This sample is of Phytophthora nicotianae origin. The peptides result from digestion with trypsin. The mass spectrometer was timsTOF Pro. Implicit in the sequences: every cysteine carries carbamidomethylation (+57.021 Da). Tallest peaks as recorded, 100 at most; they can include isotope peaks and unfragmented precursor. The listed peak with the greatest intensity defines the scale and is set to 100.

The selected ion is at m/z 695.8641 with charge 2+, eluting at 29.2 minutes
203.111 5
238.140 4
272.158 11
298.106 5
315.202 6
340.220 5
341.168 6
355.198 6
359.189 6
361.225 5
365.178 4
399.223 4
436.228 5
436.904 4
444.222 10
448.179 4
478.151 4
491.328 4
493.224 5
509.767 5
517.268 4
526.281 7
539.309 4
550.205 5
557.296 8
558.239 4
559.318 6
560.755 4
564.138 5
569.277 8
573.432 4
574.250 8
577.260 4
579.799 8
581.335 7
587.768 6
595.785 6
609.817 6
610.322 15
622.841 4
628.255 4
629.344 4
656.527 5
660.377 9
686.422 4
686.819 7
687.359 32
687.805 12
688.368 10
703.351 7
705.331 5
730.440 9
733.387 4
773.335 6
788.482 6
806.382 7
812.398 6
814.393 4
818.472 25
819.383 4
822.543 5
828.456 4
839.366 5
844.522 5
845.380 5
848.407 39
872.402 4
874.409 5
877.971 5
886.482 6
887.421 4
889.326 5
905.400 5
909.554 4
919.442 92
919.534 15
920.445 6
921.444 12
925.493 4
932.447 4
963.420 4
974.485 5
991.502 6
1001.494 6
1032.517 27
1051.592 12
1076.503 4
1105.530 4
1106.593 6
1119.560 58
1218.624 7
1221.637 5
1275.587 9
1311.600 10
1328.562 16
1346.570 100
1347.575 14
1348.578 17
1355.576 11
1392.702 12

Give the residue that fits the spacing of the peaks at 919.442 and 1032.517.
Peak-to-peak difference 113.075; matches leucine or isoleucine (L/I), residue mass 113.084.

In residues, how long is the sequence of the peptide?
The peptide is 13 residues long.

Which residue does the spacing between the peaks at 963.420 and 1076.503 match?
A difference of 113.083 is observed; it matches leucine or isoleucine (L/I), residue mass 113.084.

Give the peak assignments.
{"272.158": "b3", "315.202": "y3", "359.189": "b4", "539.309": "y5-H2O", "609.817": "y11++", "703.351": "b7", "848.407": "y7", "919.442": "y8", "920.445": "y8 isotope", "963.420": "b9", "1032.517": "y9", "1076.503": "b10", "1119.560": "y10", "1218.624": "y11"}

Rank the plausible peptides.
- TAVSIACMELAPK [0.99]

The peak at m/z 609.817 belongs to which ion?
m/z 609.817: y11++, the last 11 residues (VSIACMELAPK), charge 2+.